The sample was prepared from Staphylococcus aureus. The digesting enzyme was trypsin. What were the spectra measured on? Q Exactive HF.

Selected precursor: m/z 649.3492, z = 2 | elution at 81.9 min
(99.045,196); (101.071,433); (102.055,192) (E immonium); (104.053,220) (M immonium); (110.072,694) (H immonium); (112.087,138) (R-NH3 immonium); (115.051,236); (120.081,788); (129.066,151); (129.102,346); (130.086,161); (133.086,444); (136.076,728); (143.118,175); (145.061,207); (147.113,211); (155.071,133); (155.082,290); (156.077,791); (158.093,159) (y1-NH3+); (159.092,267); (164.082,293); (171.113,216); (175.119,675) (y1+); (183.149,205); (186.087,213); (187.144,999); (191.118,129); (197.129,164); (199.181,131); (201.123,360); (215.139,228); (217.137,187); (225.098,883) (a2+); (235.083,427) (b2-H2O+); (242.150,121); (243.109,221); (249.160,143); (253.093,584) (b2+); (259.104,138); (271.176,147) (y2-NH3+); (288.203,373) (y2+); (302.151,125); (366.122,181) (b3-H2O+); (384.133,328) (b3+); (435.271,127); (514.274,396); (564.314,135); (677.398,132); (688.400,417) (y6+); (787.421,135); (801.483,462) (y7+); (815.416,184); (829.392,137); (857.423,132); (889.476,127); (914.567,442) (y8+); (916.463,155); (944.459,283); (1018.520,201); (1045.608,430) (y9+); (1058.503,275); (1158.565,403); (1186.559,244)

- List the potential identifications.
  {"N(deam)HMLIAVTELR": "99%"}

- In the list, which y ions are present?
  y1, y2, y6, y7, y8 and y9.

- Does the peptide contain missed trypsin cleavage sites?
  No, none.

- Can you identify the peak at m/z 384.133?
  The peak at m/z 384.133 comes from b3+, that is, the first 3 residues (NHM), charge 1+.

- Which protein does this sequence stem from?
  Probable glycine dehydrogenase (decarboxylating) subunit 1 (gcvPA, P64217), residues 421 to 431.